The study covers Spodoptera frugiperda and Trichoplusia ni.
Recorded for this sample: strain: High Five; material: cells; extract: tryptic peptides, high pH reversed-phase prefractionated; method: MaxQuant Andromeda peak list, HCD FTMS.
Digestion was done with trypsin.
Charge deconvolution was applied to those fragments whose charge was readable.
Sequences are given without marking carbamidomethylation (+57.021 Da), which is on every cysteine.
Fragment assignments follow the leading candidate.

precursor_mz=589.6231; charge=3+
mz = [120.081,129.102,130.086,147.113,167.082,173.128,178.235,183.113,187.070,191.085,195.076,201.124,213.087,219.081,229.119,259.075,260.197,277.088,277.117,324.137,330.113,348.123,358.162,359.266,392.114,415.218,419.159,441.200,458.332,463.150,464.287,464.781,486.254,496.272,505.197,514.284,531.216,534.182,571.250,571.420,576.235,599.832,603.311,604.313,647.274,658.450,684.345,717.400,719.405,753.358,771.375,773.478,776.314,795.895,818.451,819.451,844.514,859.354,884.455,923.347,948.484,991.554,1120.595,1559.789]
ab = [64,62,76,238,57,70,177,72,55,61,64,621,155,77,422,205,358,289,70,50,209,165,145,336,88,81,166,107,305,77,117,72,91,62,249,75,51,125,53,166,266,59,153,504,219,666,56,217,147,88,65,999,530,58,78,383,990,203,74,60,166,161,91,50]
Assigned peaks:
- y1-H2O+, 129.102
- y1-NH3+, 130.086
- y1+, 147.113
- int. AD, 187.070
- int. M[Oxidation]A-CO, 191.085
- a2+, 201.124
- int. M[Oxidation]A, 219.081
- b2+, 229.119
- int. EM[Oxidation]-H2O, 259.075
- y2+, 260.197
- int. EM[Oxidation], 277.088
- int. EM[Oxidation]A-H2O, 330.113
- int. EM[Oxidation]A, 348.123
- b3+, 358.162
- y3+, 359.266
- int. DEM[Oxidation], 392.114
- int. DSIV, 415.218
- int. EM[Oxidation]AA, 419.159
- b4-CH4SO+, 441.200
- y4+, 458.332
- int. DEM[Oxidation]A, 463.150
- b4+, 505.197
- y5+, 571.420
- b5+, 576.235
- b6+, 647.274
- y6+, 658.450
- y7+, 773.478
- b7+, 776.314
- y8+, 844.514
- b8-CH4SO+, 859.354
- b8+, 923.347
- y9+, 991.554
- y10+, 1120.595
Putative peptide: LDEM[Oxidation]AAEM[Oxidation]ADSIVVLK (near certain, 99%)
Chemical formula: C74H127N17O28S2 | Calculated monoisotopic mass: 1765.8478 Da | Precursor mass error: -0.2 ppm | Bond coverage: 14 of 15 | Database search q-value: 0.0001 | Precursor neutral mass: 1765.847 Da | Stretches of unproven order: L1-D2